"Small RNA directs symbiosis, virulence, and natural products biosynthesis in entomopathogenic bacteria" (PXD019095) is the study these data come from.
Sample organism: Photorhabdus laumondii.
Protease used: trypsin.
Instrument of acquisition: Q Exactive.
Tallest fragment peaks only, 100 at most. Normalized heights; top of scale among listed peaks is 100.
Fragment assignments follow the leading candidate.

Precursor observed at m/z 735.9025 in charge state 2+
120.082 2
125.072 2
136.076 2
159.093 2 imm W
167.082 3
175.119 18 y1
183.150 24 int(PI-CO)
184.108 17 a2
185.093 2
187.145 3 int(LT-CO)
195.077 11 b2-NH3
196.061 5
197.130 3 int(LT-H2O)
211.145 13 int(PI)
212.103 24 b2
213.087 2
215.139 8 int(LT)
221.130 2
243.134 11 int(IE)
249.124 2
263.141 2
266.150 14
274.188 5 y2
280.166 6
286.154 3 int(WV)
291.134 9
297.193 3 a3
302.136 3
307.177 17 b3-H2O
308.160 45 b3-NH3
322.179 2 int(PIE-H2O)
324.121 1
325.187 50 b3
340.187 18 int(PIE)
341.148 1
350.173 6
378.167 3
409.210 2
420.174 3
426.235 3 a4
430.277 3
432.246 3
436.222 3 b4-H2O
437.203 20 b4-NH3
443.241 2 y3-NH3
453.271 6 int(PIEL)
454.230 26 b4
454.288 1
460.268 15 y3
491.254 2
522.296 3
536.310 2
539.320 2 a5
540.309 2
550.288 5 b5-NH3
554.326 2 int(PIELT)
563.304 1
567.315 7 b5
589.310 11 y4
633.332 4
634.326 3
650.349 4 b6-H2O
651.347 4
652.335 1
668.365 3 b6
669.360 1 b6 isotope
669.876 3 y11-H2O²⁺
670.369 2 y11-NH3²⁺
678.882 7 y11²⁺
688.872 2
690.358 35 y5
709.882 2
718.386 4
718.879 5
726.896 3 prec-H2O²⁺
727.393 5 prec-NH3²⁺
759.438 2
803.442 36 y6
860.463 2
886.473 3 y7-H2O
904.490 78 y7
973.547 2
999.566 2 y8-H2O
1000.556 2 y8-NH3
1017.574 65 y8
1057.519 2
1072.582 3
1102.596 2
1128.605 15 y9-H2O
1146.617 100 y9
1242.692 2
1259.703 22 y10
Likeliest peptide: NPIELTLTEWVR (prob. 99%)
Mods: none
Formula: C67H107N17O20
Monoisotopic mass: 1469.7878 Da
Error: +1.8 ppm
Share of listed intensity explained: 86%
Bond coverage: 11 of 11
Source protein: Recombination-associated protein RdgC (rdgC, Q7N0G0)
Residues: 170-181
Species: Photorhabdus laumondii
Neutral mass: 1469.790 Da